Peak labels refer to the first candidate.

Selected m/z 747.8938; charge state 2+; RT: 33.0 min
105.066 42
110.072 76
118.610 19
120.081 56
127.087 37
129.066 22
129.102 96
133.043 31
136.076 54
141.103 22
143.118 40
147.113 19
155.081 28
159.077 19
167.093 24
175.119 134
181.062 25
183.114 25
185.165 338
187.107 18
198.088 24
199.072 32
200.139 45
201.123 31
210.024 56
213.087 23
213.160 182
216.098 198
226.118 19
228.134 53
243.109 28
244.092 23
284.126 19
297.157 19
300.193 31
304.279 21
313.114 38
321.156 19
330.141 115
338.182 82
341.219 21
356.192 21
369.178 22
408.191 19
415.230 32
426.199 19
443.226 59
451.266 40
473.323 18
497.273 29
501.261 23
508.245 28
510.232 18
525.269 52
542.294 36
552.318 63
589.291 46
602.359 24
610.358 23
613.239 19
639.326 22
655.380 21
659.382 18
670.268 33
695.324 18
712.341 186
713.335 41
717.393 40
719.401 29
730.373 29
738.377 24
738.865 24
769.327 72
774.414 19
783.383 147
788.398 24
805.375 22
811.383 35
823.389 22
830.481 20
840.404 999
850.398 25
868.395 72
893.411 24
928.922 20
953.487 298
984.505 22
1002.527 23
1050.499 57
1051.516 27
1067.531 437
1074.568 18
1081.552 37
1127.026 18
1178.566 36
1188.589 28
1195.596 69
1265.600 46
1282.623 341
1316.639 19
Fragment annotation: y1 175.119, y2 338.182, y3 451.266, y4 552.318, y5 712.341, y6 783.383, y7 840.404, y8 953.487, y9 1067.531, y10 1195.596, y11 1282.623, b2 213.160, b3 300.193, b5 542.294, b6 655.380, y2-NH3 321.156, y5-NH3 695.324, y9-NH3 1050.499, y10-NH3 1178.566, y10-H2O++ 589.291, y11-NH3 1265.600, b5-NH3 525.269, a2 185.165, int(GA) 129.066, int(VS) 187.107, int(SQ-H2O) 198.088, int(NL-CO) 200.139, int(SQ) 216.098, int(NL) 228.134, int(QN) 243.109, int(SQN) 330.141, int(QNL) 356.192, int(SQNL) 443.226, imm C(cam) 133.043, imm Y 136.076
Potential peptides:
1. LVSQNLGAC(+57.02)TLYR	99%
Modified residues: carbamidomethylation on C9
Calculated mass: 1493.7660 Da
Share of listed intensity explained: 69%
Bond coverage: 11 of 12
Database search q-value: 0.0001
Taxon: Toxoplasma gondii
Residues whose order the peaks leave open: L1-V2

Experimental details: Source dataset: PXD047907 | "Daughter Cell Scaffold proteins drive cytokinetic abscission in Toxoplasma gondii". Sample organism: Toxoplasma gondii GT1. Sample details: material: tachyzoites. Enzyme: trypsin. Analysis was carried out on Q Exactive.